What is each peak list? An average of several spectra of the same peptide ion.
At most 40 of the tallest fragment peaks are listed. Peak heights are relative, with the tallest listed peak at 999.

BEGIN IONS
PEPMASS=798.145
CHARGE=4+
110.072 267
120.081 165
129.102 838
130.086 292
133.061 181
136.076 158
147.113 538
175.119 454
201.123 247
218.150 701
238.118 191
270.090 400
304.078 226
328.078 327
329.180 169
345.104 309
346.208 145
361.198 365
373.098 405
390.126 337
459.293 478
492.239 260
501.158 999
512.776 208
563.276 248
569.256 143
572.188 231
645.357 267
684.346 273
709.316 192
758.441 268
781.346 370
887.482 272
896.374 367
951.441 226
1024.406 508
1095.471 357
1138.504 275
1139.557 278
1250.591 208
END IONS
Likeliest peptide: E[Glu->pyro-Glu]ILVEHYDN[Deamidated]IEQKIDN[Deamidated]IDHEIADLQAK [0.90]
Modified residues: cyclisation to pyroglutamate on E1, deamidation on N9 and deamidation on N16 | Molecular formula: C140H217N35O50 | Calculated monoisotopic mass: 3188.5514 Da | Matched intensity: 39% | Bonds covered: 9 of 26 | Order taken from the database: E1-D15, N16-D18, A22-D23
Identified fragments: 110.072: Imm-H, 129.102: y1-H2O, 130.086: y1-NH3, 136.076: Imm-Y, 147.113: y1, 201.123: y2-NH3, 218.150: y2, 329.180: y3-NH3, 346.208: y3, 459.293: y4, 512.776: y9²⁺, 645.357: y6, 684.346: y12²⁺, 758.441: y7, 887.482: y8

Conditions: The specimen is from Escherichia coli. Which fragmentation method? HCD.